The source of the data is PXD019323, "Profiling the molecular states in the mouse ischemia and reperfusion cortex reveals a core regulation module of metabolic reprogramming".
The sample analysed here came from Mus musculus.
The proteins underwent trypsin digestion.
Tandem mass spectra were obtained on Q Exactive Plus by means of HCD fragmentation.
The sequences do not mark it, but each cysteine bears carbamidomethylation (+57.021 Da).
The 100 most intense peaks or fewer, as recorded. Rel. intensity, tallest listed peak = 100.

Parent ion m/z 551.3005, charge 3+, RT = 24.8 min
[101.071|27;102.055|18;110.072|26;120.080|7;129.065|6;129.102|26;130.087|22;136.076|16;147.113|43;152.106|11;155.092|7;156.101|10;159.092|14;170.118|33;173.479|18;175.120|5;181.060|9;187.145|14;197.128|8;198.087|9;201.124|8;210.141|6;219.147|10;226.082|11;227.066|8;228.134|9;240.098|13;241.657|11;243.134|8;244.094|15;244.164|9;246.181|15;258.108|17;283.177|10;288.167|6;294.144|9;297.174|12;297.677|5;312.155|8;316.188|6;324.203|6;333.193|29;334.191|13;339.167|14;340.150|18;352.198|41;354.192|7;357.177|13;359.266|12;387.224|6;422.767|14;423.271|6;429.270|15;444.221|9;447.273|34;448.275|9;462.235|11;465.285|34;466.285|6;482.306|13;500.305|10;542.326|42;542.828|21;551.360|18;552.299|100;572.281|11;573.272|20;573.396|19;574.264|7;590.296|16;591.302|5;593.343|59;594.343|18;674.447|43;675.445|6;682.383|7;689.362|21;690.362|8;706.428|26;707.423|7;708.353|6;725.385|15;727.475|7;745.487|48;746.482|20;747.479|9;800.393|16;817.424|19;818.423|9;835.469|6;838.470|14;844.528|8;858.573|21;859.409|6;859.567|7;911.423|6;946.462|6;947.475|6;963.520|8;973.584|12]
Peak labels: {"147.11": "y1 +K", "333.19": "y2 +W", "462.24": "y3 +E", "590.30": "y4 +Q", "689.36": "y5 +V", "817.42": "y6 +Q", "946.46": "y7 +E", "352.20": "b2 +HK(+86.04)", "465.29": "b3 +I", "593.34": "b4 +Q", "297.17": "b4^2+", "706.43": "b5 +L", "835.47": "b6 +E", "963.52": "b7 +Q", "129.10": "y1-H2O", "130.09": "y1-NH3", "444.22": "y3-H2O", "572.28": "y4-H2O", "573.27": "y4-NH3", "800.39": "y6-NH3", "334.19": "b2-H2O", "447.27": "b3-H2O", "288.17": "b4-H2O^2+", "324.20": "a2", "339.17": "int. EQV-H2O", "357.18": "int. EQV", "101.07": "Imm-Q", "102.06": "Imm-E", "110.07": "Imm-H", "159.09": "Imm-W", "297.68": "b4^2+ iso1", "448.28": "b3-H2O iso1", "466.29": "b3 iso1", "591.30": "y4 iso1", "594.34": "b4 iso1", "690.36": "y5 iso1", "818.42": "y6 iso1"}
Candidate: HK(+86.04)IQLEQVQEWK
ID confidence: 90%
Modifications: hydroxyisobutyrylation on K2; Formula: C75H118N20O22; Calculated monoisotopic mass: 1650.8730 Da; Precursor error: +4.1 ppm; Bond coverage: 10 of 11; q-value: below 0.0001; Protein: Dynactin subunit 1 (Dctn1, O08788); Organism: Mus musculus; Order taken from the database: H1-K2